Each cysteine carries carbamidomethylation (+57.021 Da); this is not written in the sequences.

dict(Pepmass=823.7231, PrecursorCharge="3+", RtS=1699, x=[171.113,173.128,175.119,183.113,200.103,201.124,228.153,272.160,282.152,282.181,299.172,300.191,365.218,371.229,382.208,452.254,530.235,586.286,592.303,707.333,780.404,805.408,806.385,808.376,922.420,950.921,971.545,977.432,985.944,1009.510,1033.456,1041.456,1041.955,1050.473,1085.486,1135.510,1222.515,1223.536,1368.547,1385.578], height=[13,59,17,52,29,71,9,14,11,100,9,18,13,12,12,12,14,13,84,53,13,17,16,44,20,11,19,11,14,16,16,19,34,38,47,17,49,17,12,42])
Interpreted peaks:
int(VA)	171.113
a2	173.128
y1	175.119
b2-H2O	183.113
int(AQ)	200.103
b2	201.124
int(TVA)	272.160
b3-H2O	282.181
int(VAQ)	299.172
b3	300.191
b4	371.229
y6	592.303
y7	707.333
y8	808.376
y9	922.420
y19-NH3++	977.432
y19++	985.944
y10-NH3	1033.456
y20-NH3++	1041.456
y20-NH3++ isotope	1041.955
y10	1050.473
y21++	1085.486
y12	1222.515
y13-NH3	1368.547
y13	1385.578
Hits:
1. VTVAQADGDKVYGDQNTDGSSSVR (prob. 99%)
PTMs: none
Chemical formula: C100H161N31O42
Precursor error: +2.4 ppm
Source protein: Isoquinoline 1-oxidoreductase, beta subunit (iorB, Q1D2Y3)
Protein positions: 95-118
Organism: Myxococcus xanthus
Precursor neutral mass: 2468.147 Da
Residues whose order the peaks leave open: V1-T2, A6-V11, G13-D14, G19-V23

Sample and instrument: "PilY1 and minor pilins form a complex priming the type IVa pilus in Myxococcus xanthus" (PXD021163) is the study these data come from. Sample species: Myxococcus xanthus DK 1622. Experimental condition: strain: DK1622 derivative. enzyme=trypsin. Instrument of acquisition: Q Exactive.